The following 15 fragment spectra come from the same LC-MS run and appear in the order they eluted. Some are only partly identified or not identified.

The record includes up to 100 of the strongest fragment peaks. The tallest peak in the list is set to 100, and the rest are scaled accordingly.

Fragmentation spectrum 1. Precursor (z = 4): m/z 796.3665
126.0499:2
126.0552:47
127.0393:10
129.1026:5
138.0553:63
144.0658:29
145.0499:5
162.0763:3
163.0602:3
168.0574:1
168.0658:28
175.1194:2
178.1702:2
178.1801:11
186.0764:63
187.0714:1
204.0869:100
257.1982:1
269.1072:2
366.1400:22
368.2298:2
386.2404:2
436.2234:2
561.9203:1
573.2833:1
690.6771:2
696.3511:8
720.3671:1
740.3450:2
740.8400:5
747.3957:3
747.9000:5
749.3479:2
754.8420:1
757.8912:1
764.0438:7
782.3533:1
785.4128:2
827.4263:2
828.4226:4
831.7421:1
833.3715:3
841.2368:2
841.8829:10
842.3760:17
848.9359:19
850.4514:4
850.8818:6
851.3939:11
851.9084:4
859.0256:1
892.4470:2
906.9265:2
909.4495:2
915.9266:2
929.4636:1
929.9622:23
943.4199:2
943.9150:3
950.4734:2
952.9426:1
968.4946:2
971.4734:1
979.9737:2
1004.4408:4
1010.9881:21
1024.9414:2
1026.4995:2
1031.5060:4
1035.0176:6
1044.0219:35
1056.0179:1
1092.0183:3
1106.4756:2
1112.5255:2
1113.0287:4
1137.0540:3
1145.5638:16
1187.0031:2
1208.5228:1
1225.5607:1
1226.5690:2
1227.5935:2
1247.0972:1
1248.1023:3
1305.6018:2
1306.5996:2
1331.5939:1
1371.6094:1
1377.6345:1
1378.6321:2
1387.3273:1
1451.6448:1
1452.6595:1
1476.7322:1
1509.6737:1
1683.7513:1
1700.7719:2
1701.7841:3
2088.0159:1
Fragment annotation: -
Leading candidate: none found
Observed mass: 3181.437 Da

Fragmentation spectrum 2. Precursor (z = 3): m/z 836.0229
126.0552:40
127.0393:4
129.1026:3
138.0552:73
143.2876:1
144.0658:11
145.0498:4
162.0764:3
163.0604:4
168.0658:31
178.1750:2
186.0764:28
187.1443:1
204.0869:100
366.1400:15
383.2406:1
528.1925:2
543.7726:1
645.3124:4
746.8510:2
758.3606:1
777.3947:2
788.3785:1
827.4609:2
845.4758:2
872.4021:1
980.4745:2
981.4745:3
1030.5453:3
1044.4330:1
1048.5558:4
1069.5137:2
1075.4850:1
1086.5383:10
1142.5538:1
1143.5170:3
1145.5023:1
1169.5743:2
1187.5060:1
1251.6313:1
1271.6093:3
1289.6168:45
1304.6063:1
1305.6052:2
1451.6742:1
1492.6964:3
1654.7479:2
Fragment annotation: 383.2406: y3 +HVK, 758.3606: y7, 872.4021: y8 +N, 129.1026: y1-H2O, 187.1443: a2, 138.0552: HexNAc fragment, 144.0658: HexNAc fragment, 168.0658: HexNAc-2H2O, 186.0764: HexNAc-H2O, 204.0869: HexNAc, 366.1400: HexHexNAc, 528.1925: Hex2HexNAc, 543.7726: Y0^2, 645.3124: Y1^2, 746.8510: Y2^2, 1086.5383: Y0, 1289.6168: Y1, 1492.6964: Y2, 1654.7479: Y3
Leading candidate: TLN[Glycan:HexNAc3Hex5]C[Carbamidomethyl]SGAHVK
Estimated probability: 90%
Next best: nothing close
Monoisotopic mass: 2505.0310 Da
Precursor error: +6.3 ppm
Matched intensity: 77%
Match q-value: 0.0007
From protein: Disintegrin and metalloproteinase domain-containing protein 22 (Adam22, Q9R1V6)
Residues: 630-639
Observed mass: 2505.047 Da

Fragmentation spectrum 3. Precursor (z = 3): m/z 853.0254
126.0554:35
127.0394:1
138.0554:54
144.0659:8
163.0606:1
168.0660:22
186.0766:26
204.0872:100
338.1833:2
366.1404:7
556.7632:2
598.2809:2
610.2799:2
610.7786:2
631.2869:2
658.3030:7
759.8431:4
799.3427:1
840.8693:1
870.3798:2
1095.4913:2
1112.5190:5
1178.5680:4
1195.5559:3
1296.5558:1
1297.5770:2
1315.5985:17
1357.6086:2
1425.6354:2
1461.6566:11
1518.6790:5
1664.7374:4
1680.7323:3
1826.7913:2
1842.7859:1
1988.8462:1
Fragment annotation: 338.1833: y2 +YR, 799.3427: y6, 870.3798: y7 +A, 138.0554: HexNAc fragment, 144.0659: HexNAc fragment, 168.0660: HexNAc-2H2O, 186.0766: HexNAc-H2O, 204.0872: HexNAc, 366.1404: HexHexNAc, 556.7632: Y0^2, 658.3030: Y1^2, 759.8431: Y2^2, 840.8693: Y3^2, 1112.5190: Y0, 1315.5985: Y1, 1461.6566: Y1+Fuc, 1518.6790: Y2, 1664.7374: Y2+Fuc, 1680.7323: Y3, 1842.7859: Y4
Leading candidate: KN[Glycan:HexNAc4Hex3Fuc1]ASNMEYR
Estimated probability: 90%
Next best: nothing close
Monoisotopic mass: 2556.0419 Da
Precursor error: +4.9 ppm
Matched intensity: 82%
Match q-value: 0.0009
Observed mass: 2556.054 Da

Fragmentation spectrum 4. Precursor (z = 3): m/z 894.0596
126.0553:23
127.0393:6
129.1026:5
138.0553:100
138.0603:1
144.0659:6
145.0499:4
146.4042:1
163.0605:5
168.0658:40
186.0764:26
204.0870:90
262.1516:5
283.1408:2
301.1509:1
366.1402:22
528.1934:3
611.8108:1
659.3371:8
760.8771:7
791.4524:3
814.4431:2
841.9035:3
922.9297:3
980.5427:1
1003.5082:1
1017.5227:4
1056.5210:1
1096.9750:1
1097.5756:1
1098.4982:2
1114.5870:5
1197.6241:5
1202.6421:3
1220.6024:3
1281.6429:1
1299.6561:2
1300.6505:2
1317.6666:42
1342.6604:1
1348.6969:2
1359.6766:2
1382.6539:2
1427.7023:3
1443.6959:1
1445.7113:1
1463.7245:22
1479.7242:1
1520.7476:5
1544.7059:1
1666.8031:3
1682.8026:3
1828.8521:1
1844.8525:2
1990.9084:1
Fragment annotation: 262.1516: y2 +SR, 814.4431: y7, 301.1509: b3 +DGK, 283.1408: b3-H2O, 138.0553: HexNAc fragment, 144.0659: HexNAc fragment, 168.0658: HexNAc-2H2O, 186.0764: HexNAc-H2O, 204.0870: HexNAc, 366.1402: HexHexNAc, 528.1934: Hex2HexNAc, 659.3371: Y1^2, 760.8771: Y2^2, 841.9035: Y3^2, 922.9297: Y4^2, 1114.5870: Y0, 1317.6666: Y1, 1463.7245: Y1+Fuc, 1520.7476: Y2, 1666.8031: Y2+Fuc, 1682.8026: Y3, 1844.8525: Y4
Leading candidate: DGKPLLNDSR with an N-glycan of about 1566 Da, composition not settled
Estimated probability: 90%
Next best: nothing close
Observed mass: 2679.157 Da

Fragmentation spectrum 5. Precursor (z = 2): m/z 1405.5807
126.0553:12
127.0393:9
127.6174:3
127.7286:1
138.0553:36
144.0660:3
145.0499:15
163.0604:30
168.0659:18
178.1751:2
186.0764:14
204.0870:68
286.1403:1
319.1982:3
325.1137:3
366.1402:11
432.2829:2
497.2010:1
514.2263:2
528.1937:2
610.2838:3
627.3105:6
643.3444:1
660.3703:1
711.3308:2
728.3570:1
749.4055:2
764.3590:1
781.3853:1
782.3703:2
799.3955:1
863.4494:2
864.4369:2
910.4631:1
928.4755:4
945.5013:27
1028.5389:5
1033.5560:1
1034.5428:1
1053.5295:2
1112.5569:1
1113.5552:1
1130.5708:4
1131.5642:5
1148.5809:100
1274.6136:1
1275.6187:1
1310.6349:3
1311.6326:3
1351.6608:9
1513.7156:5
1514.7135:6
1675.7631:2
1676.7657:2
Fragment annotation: 319.1982: y3 +TAK, 432.2829: y4 +I, 660.3703: y6 +NN, 286.1403: b3 +DAV, 514.2263: b5 +NN, 627.3105: b6 +I, 728.3570: b7 +T, 799.3955: b8 +A, 643.3444: y6-NH3, 497.2010: b5-NH3, 610.2838: b6-NH3, 711.3308: b7-NH3, 781.3853: b8-H2O, 782.3703: b8-NH3, 138.0553: HexNAc fragment, 144.0660: HexNAc fragment, 168.0659: HexNAc-2H2O, 186.0764: HexNAc-H2O, 204.0870: HexNAc, 366.1402: HexHexNAc, 528.1937: Hex2HexNAc, 945.5013: Y0, 1148.5809: Y1, 1351.6608: Y2, 1513.7156: Y3, 1675.7631: Y4, 1514.7135: Y3 iso1, 1676.7657: Y4 iso1
Leading candidate: DAVNNITAK with an N-glycan of about 1865 Da, composition not settled
Estimated probability: 90%
Next best: nothing close
Observed mass: 2809.147 Da

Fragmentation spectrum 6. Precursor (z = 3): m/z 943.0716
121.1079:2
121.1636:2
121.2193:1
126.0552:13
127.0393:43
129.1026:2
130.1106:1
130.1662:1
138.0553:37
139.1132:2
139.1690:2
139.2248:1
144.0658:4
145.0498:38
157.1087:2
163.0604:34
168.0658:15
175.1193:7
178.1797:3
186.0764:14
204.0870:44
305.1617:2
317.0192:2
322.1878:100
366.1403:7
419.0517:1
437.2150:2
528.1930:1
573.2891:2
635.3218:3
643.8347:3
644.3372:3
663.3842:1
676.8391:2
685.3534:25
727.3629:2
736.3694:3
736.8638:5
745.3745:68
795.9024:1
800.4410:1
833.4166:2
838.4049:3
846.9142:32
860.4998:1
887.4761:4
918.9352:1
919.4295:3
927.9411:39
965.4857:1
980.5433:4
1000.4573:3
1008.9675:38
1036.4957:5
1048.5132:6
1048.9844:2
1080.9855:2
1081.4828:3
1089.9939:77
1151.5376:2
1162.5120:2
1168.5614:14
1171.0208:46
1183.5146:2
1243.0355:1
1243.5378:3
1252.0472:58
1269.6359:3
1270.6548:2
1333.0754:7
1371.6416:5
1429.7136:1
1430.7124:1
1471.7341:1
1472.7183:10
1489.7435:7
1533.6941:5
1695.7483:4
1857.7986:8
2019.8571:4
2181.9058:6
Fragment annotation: 175.1193: y1 +R, 322.1878: y2 +F, 437.2150: y3 +D, 663.3842: y5 +LI, 800.4410: y6 +H, 887.4761: y7 +S, 965.4857: b8, 157.1087: y1-H2O, 305.1617: y2-NH3, 138.0553: HexNAc fragment, 144.0658: HexNAc fragment, 168.0658: HexNAc-2H2O, 186.0764: HexNAc-H2O, 204.0870: HexNAc, 366.1403: HexHexNAc, 528.1930: Hex2HexNAc, 643.8347: Y0^2, 745.3745: Y1^2, 846.9142: Y2^2, 927.9411: Y3^2, 1008.9675: Y4^2, 1089.9939: Y5^2, 1489.7435: Y1, 644.3372: Y0^2 iso1
Leading candidate: RN[Glycan:HexNAc2Hex7]ESHLIDFR
Estimated probability: 90%
Next best: nothing close
Monoisotopic mass: 2826.1812 Da
Precursor error: +4.1 ppm
Matched intensity: 55%
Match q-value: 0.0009
Observed mass: 2826.193 Da

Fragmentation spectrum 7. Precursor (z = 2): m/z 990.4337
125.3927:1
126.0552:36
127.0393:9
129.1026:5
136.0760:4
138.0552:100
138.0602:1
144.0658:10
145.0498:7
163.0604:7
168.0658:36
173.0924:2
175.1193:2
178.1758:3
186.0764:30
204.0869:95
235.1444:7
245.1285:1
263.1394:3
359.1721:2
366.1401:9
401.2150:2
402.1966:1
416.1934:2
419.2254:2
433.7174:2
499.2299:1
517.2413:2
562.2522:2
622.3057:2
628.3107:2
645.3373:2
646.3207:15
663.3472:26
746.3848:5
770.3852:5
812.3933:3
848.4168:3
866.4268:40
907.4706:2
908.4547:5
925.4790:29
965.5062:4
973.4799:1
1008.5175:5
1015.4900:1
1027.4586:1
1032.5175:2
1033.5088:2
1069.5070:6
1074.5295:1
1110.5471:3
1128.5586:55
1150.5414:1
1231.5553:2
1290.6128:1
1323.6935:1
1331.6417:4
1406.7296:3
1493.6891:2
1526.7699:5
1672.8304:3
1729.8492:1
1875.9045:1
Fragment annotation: 419.2254: y4, 663.3472: y6 +PF, 263.1394: b2 +YV, 129.1026: y1-H2O, 401.2150: y4-H2O, 402.1966: y4-NH3, 645.3373: y6-H2O, 646.3207: y6-NH3, 245.1285: b2-H2O, 235.1444: a2, 138.0552: HexNAc fragment, 144.0658: HexNAc fragment, 168.0658: HexNAc-2H2O, 186.0764: HexNAc-H2O, 204.0869: HexNAc, 366.1401: HexHexNAc, 925.4790: Y0, 1128.5586: Y1, 1331.6417: Y2, 1493.6891: Y3, 359.1721: int(PFN), 416.1934: int(PFNG), 517.2413: int(PFNGT), 136.0760: Imm-Y
Leading candidate: YVPFN[Glycan:HexNAc2Hex4]GTK
Estimated probability: 90%
Next best: nothing close
Monoisotopic mass: 1978.8406 Da
Precursor error: +6.2 ppm
Matched intensity: 71%
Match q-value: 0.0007
From protein: Neurofascin (Nfasc, Q810U3)
Residues: 862-869
Observed mass: 1978.853 Da

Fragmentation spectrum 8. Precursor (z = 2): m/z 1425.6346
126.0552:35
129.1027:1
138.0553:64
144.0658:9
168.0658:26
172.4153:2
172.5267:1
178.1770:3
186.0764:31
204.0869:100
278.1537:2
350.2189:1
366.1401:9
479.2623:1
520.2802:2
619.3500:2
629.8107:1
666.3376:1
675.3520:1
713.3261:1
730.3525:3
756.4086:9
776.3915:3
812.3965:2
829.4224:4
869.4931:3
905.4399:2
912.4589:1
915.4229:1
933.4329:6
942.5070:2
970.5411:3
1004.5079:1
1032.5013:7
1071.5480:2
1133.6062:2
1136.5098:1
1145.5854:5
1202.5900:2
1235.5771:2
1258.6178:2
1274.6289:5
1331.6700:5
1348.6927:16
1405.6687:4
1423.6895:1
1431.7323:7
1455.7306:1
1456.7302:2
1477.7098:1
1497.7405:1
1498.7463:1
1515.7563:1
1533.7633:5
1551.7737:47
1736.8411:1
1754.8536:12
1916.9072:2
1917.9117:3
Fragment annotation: 278.1537: y2 +MK, 520.2802: y4 +IE, 619.3500: y5 +V, 756.4086: y6 +H, 869.4931: y7 +L, 970.5411: y8 +T, 1133.6062: y9 +Y, 730.3525: b6, 829.4224: b7 +V, 942.5070: b8 +I, 1071.5480: b9 +E, 1202.5900: b10 +M, 129.1027: y1-H2O, 713.3261: b6-NH3, 812.3965: b7-NH3, 138.0553: HexNAc fragment, 144.0658: HexNAc fragment, 168.0658: HexNAc-2H2O, 186.0764: HexNAc-H2O, 204.0869: HexNAc, 366.1401: HexHexNAc, 776.3915: Y1^2, 1348.6927: Y0, 1551.7737: Y1, 1754.8536: Y2, 1916.9072: Y3, 350.2189: int(LHV), 479.2623: int(HVIE), 1917.9117: Y3 iso1
Leading candidate: TN[Glycan:HexNAc5Hex3]YTLHVIEMK
Estimated probability: 90%
Next best: nothing close
Monoisotopic mass: 2849.2410 Da
Precursor error: +4.8 ppm
Matched intensity: 77%
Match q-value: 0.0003
Observed mass: 2849.255 Da

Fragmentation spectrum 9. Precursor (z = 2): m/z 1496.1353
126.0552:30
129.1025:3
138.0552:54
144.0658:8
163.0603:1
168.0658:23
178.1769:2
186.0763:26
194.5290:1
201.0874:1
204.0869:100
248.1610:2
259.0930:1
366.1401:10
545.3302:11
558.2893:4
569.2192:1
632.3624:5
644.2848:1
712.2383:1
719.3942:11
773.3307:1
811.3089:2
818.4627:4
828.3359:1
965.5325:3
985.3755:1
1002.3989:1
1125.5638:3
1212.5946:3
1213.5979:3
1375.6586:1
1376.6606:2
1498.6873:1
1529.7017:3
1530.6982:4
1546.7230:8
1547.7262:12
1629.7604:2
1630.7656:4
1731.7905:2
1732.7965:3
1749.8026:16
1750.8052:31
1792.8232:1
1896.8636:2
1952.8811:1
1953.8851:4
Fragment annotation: 248.1610: y2 +TK, 545.3302: y5 +PSI, 632.3624: y6 +S, 719.3942: y7 +S, 818.4627: y8 +V, 965.5325: y9 +F, 1125.5638: y10 +C[Carbamidomethyl], 1212.5946: y11 +S, 1375.6586: y12 +Y, 828.3359: b7, 1002.3989: b9 +SS, 129.1025: y1-H2O, 712.2383: b6-NH3, 811.3089: b7-NH3, 985.3755: b9-NH3, 138.0552: HexNAc fragment, 144.0658: HexNAc fragment, 168.0658: HexNAc-2H2O, 186.0763: HexNAc-H2O, 204.0869: HexNAc, 366.1401: HexHexNAc, 1546.7230: Y0, 1749.8026: Y1, 1952.8811: Y2, 1213.5979: y11 iso1, 1376.6606: y12 iso1, 1547.7262: Y0 iso1, 1750.8052: Y1 iso1
Leading candidate: GNYSC[Carbamidomethyl]FVSSPSITK, glycosylated (about 1445 Da of glycan, composition uncertain)
Estimated probability: 90%
Next best: nothing close
Observed mass: 2990.256 Da

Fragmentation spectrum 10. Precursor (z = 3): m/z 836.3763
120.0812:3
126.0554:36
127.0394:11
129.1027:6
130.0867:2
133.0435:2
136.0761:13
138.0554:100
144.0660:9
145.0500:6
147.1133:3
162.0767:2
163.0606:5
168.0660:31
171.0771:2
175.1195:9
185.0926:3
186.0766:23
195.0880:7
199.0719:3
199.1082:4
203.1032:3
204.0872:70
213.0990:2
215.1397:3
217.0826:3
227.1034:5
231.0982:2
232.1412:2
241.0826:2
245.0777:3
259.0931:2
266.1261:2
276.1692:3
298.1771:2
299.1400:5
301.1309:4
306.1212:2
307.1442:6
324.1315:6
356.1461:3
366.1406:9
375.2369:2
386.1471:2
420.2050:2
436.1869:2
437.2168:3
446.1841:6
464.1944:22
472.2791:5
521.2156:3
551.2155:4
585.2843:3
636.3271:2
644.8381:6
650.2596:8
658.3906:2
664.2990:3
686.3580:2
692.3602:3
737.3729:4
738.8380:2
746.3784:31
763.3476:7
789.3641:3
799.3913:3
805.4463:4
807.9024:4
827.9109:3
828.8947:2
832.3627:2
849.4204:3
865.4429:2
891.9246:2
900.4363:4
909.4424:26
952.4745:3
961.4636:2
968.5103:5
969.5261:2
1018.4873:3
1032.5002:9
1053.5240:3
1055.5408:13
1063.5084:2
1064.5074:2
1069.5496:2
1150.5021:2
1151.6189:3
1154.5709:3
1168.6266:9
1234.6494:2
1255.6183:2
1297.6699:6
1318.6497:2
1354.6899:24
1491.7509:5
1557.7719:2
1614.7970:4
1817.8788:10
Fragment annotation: 175.1195: y1 +R, 276.1692: y2 +T, 375.2369: y3 +V, 1151.6189: y10, 644.8381: y11^2 +H, 464.1944: b3 +YYH, 521.2156: b4 +G, 650.2596: b5 +E, 763.3476: b6 +L, 636.3271: y11-NH3^2, 446.1841: b3-H2O, 832.3627: b7-H2O, 299.1400: a2, 138.0554: HexNAc fragment, 144.0660: HexNAc fragment, 168.0660: HexNAc-2H2O, 186.0766: HexNAc-H2O, 204.0872: HexNAc, 366.1406: HexHexNAc, 807.9024: Y0^2, 909.4424: Y1^2, 1614.7970: Y0, 1817.8788: Y1, 195.0880: int(HG), 301.1309: int(YH), 306.1212: int(HGE-H2O), 324.1315: int(HGE), 437.2168: int(HGEL), 136.0761: Imm-Y
Leading candidate: YYHGELSYLN[Glycan:HexNAc2Hex3]VTR
Estimated probability: 90%
Next best: nothing close
Monoisotopic mass: 2506.1010 Da
Precursor error: +2.4 ppm
Matched intensity: 55%
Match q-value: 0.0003
Observed mass: 2506.107 Da

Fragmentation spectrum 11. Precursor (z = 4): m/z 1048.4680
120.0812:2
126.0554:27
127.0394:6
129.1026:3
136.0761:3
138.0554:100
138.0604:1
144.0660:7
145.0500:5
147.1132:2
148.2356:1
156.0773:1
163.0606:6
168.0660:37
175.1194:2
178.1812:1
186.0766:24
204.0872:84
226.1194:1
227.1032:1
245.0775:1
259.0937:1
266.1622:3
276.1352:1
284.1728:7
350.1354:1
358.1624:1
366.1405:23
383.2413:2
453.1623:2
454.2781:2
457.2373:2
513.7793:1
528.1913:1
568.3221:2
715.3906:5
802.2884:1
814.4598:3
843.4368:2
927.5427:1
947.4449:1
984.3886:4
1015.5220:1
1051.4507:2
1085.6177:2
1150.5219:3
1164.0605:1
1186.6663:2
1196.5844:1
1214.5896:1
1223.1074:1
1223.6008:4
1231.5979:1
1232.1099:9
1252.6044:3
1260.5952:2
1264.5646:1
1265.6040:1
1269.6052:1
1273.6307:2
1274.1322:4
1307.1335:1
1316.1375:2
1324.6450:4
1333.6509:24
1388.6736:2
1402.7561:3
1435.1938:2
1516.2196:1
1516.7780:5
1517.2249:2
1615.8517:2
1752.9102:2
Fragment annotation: 147.1132: y1 +K, 284.1728: y2 +H, 383.2413: y3 +V, 454.2781: y4 +A, 568.3221: y5 +N, 715.3906: y6 +F, 814.4598: y7 +V, 927.5427: y8 +L, 1085.6177: y10 +GT, 1186.6663: y11 +T, 1516.7780: y14 +NSE, 1615.8517: y15 +V, 1752.9102: y16 +H, 276.1352: b2 +FQ, 947.4449: b8, 129.1026: y1-H2O, 266.1622: y2-H2O, 138.0554: HexNAc fragment, 144.0660: HexNAc fragment, 168.0660: HexNAc-2H2O, 186.0766: HexNAc-H2O, 204.0872: HexNAc, 366.1405: HexHexNAc, 528.1913: Hex2HexNAc, 1232.1099: Y0^2, 1333.6509: Y1^2, 1435.1938: Y2^2, 1516.2196: Y3^2, 120.0812: Imm-F
Leading candidate: FQNSSFHVNSETGTLVFNAVHK with an N-glycan of about 1728 Da, composition not settled
Estimated probability: 90%
Next best: nothing close
Observed mass: 4189.843 Da

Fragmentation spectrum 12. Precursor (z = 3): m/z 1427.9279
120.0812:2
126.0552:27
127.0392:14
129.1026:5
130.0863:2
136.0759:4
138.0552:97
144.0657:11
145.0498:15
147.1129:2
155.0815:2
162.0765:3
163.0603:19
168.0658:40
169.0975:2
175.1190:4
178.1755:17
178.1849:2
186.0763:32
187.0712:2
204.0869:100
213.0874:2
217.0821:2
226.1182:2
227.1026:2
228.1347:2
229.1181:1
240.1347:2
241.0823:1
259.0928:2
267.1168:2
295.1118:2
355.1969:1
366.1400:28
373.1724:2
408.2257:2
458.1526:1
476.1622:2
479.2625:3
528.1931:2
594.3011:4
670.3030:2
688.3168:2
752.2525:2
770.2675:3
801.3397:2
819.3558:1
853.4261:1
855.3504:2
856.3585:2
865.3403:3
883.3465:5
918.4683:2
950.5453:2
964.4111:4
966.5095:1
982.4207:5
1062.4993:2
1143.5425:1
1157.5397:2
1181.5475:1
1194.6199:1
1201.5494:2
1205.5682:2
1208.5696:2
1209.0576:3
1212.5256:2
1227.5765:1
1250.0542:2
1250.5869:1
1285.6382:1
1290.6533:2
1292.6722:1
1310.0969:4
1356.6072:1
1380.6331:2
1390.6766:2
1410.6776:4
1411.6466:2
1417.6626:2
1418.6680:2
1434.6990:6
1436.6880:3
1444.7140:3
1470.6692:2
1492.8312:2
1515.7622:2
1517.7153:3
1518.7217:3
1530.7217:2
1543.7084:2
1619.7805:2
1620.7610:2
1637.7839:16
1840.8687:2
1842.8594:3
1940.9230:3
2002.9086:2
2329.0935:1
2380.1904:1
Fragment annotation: 147.1129: y1 +K, 594.3011: y4 +HYF, 1434.6990: y12, 295.1118: b2 +MY, 770.2675: b7, 883.3465: b8 +I, 982.4207: b9 +V, 129.1026: y1-H2O, 130.0863: y1-NH3, 1417.6626: y12-NH3, 1515.7622: y13-H2O, 752.2525: b7-H2O, 865.3403: b8-H2O, 964.4111: b9-H2O, 267.1168: a2, 855.3504: a8, 138.0552: HexNAc fragment, 144.0657: HexNAc fragment, 168.0658: HexNAc-2H2O, 186.0763: HexNAc-H2O, 204.0869: HexNAc, 366.1400: HexHexNAc, 528.1931: Hex2HexNAc, 1208.5696: Y0^2, 1310.0969: Y1^2, 1411.6466: Y2^2, 187.0712: int(EG), 217.0821: int(SE), 226.1182: int(PQ), 229.1181: int(DI), 373.1724: int(GSDI), 120.0812: Imm-F, 136.0759: Imm-Y, 856.3585: a8 iso1, 1418.6680: y12-NH3 iso1
Leading candidate: MYSEGSDIVPQSN[Glycan:HexNAc2Hex9]ETALHYFK selected as M+1
Estimated probability: 90%
Next best: nothing close
Monoisotopic mass: 4279.7394 Da
Matched intensity: 63%
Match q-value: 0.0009
Observed mass: 4280.762 Da (M+1 peak)

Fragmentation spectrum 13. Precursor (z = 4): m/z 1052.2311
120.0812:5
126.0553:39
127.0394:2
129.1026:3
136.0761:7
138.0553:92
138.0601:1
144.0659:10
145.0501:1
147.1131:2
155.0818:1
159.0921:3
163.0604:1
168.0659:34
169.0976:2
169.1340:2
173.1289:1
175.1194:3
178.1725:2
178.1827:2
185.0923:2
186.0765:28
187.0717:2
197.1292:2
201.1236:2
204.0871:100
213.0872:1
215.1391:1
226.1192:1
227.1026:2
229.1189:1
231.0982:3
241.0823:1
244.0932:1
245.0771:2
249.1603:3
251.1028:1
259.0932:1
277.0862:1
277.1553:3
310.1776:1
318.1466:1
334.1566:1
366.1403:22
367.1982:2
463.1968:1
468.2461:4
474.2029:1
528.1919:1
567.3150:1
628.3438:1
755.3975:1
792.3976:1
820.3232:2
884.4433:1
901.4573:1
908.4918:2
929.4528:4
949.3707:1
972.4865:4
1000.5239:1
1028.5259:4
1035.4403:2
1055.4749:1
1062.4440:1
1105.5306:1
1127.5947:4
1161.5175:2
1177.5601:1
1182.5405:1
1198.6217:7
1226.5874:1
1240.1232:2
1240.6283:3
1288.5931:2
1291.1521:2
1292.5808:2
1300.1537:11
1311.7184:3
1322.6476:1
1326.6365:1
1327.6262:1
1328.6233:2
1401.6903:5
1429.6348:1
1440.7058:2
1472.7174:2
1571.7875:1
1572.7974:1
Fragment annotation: 147.1131: y1 +K, 310.1776: y2 +Y, 367.1982: y3 +G, 468.2461: y4 +T, 567.3150: y5 +V, 755.3975: y7 +ST, 884.4433: y8 +E, 277.1553: b2 +YI, 792.3976: b6, 929.4528: b7 +H, 1028.5259: b8 +V, 1127.5947: b9 +V, 1198.6217: b10 +A, 1311.7184: b11 +L, 129.1026: y1-H2O, 249.1603: a2, 901.4573: a7, 1000.5239: a8, 138.0553: HexNAc fragment, 144.0659: HexNAc fragment, 168.0659: HexNAc-2H2O, 186.0765: HexNAc-H2O, 204.0871: HexNAc, 366.1403: HexHexNAc, 528.1919: Hex2HexNAc, 1300.1537: Y1^2, 1401.6903: Y2^2, 173.1289: int(LS-CO), 197.1292: int(IT-H2O), 201.1236: int(LS), 215.1391: int(IT), 244.0932: int(NE), 136.0761: Imm-Y, 159.0921: Imm-W
Leading candidate: YIITWDHVVALSNESTVTGYK with an N-glycan of about 1810 Da, composition not settled
Estimated probability: 90%
Next best: nothing close
Observed mass: 4204.895 Da

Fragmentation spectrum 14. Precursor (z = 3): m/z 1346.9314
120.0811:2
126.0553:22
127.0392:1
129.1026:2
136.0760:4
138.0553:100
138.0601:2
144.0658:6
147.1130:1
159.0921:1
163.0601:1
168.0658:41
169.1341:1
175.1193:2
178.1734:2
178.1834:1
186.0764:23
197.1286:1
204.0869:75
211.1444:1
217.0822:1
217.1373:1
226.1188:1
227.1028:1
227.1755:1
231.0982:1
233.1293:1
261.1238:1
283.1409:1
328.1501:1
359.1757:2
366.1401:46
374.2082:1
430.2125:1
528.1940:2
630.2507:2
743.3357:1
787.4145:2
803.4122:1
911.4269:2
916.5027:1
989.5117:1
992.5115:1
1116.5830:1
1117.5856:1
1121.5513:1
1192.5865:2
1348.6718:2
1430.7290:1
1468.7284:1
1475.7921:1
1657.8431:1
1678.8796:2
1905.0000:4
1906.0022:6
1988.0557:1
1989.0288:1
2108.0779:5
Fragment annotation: 147.1130: y1 +K, 989.5117: y8, 1475.7921: y12, 359.1757: b3 +LMN, 430.2125: b4 +A, 803.4122: b7 +PLY, 916.5027: b8 +L, 1116.5830: b10 +AE, 1430.7290: b12 +WQ, 1657.8431: b14 +NI, 129.1026: y1-H2O, 217.1373: a2, 138.0553: HexNAc fragment, 144.0658: HexNAc fragment, 168.0658: HexNAc-2H2O, 186.0764: HexNAc-H2O, 204.0869: HexNAc, 366.1401: HexHexNAc, 528.1940: Hex2HexNAc, 1905.0000: Y0, 2108.0779: Y1, 211.1444: int(PL), 283.1409: int(NAP), 374.2082: int(PLY), 136.0760: Imm-Y, 159.0921: Imm-W, 1117.5856: b10 iso1, 1906.0022: Y0 iso1
Leading candidate: LMNAPLYLAEWQNITK, glycosylated (about 2134 Da of glycan, composition uncertain)
Estimated probability: 90%
Next best: nothing close
Observed mass: 4037.772 Da

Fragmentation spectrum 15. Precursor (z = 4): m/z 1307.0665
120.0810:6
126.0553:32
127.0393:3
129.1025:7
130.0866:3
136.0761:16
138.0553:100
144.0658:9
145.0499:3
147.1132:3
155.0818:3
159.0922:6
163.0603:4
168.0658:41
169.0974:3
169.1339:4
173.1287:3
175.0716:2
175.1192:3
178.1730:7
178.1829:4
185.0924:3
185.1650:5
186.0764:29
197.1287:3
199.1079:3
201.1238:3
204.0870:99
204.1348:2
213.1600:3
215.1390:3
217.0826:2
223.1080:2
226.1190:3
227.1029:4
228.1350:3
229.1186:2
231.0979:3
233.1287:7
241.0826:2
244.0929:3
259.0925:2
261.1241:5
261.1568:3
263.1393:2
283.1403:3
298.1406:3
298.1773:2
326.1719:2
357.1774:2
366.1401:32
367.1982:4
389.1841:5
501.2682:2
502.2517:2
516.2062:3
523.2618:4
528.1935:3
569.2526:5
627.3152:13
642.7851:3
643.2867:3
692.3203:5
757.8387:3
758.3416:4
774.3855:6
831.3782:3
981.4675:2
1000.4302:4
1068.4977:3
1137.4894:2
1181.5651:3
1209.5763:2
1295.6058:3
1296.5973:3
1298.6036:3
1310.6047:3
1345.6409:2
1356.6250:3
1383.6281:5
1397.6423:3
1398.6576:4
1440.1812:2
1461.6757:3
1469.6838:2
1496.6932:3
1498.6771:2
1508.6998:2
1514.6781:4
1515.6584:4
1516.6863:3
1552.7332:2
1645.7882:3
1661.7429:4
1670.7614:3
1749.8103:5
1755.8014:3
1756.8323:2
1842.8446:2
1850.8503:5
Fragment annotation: -
Leading candidate: no confident match
Observed mass: 5224.237 Da

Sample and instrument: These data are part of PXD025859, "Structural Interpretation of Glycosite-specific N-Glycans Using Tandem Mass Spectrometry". Sample conditions: organism: Mus musculus; material: brain; treatment: sialidase. Cleaved with trypsin. Fragment spectra were generated by HCD and measured on Orbitrap Fusion Lumos.